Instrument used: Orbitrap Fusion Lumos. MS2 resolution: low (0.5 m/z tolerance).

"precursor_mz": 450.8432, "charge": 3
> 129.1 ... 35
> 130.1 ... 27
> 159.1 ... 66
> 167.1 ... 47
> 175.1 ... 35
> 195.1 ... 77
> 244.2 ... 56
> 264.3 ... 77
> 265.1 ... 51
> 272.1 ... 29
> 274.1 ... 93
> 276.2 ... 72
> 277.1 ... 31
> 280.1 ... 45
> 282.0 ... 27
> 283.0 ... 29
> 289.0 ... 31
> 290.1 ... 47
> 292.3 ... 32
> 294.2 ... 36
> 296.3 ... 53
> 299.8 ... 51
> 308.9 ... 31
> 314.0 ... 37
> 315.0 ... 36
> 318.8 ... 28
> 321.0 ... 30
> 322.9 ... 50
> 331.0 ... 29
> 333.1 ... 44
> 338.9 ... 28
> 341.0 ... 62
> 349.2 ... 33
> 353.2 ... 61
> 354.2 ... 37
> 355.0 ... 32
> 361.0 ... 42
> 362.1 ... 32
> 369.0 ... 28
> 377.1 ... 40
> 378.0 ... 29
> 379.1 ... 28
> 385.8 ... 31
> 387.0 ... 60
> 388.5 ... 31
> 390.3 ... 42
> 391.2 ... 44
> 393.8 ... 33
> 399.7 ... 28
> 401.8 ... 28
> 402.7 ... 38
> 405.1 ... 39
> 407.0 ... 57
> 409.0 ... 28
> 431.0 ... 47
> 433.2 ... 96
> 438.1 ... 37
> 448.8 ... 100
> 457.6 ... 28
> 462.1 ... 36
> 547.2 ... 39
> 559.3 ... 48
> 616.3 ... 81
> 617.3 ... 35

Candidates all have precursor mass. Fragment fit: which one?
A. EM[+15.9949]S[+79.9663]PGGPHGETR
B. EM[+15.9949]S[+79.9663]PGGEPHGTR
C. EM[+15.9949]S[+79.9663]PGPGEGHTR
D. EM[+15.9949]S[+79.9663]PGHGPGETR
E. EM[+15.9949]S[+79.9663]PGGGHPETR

Candidate D.

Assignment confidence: very high, 99%
Labelled peaks: 175.1 [y1]; 276.2 [y2]; 308.9 [y6 2+]; 377.1 [y7 2+]; 405.1 [y3]; 462.1 [y4]; 559.3 [y5]; 616.3 [y6]; 617.3 [y6 13C]